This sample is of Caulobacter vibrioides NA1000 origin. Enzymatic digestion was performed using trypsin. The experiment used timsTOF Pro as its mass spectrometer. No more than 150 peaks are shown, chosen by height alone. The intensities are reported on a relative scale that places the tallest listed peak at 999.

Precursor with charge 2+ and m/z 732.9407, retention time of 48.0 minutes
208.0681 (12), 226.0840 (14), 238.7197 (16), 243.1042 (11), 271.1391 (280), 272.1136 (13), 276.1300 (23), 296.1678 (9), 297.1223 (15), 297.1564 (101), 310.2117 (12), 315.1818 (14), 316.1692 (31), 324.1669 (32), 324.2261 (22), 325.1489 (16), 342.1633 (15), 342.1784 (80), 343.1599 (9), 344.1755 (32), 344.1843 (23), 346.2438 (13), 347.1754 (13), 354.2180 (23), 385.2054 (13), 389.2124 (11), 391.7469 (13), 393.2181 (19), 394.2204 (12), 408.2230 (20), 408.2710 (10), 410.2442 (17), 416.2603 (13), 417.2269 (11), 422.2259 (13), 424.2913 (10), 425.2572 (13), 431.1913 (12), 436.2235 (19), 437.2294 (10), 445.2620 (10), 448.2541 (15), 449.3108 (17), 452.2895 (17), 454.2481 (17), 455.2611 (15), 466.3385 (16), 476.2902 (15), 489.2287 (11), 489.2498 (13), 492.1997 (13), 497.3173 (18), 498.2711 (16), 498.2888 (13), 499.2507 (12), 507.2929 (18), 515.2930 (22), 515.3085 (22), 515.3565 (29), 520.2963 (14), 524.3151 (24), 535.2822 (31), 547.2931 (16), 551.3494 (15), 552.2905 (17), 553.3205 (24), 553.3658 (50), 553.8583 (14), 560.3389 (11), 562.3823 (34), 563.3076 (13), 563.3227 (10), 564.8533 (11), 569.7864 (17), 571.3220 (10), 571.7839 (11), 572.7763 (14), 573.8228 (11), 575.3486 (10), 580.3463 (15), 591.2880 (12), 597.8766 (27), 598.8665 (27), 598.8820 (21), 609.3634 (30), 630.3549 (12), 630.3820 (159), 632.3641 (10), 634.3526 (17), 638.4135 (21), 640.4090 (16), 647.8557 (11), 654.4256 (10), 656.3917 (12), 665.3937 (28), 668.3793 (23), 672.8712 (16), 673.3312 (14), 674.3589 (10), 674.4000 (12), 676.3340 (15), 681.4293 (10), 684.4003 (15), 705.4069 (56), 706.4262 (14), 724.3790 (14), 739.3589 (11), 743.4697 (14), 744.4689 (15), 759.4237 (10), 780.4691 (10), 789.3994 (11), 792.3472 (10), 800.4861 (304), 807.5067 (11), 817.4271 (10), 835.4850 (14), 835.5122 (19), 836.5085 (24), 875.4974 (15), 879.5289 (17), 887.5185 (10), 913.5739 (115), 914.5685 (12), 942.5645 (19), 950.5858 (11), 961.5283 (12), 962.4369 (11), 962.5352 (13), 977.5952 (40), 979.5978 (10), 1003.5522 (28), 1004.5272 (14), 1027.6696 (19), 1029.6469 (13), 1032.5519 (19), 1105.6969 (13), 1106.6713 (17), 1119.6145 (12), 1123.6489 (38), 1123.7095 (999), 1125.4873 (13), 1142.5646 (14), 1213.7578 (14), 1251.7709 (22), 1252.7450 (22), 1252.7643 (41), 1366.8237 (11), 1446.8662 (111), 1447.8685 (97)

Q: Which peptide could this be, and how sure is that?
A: VNGAPLLGLN[+0.9840]GIVVK, secure

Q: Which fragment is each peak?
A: 271.1391 (b3) | 324.1669 (b4-H2O) | 324.2261 (int PLL) | 325.1489 (b4-NH3) | 342.1784 (b4) | 343.1599 (int GLN[+0.9840]G) | 515.3565 (y5) | 535.2822 (b6-NH3) | 597.8766 (y12++) | 609.3634 (int PLLGLN[+0.9840]) | 630.3820 (y6) | 665.3937 (b7) | 743.4697 (y7) | 800.4861 (y8) | 807.5067 (a9) | 835.5122 (b9) | 913.5739 (y9) | 1106.6713 (y11-NH3) | 1123.7095 (y11) | 1251.7709 (y13)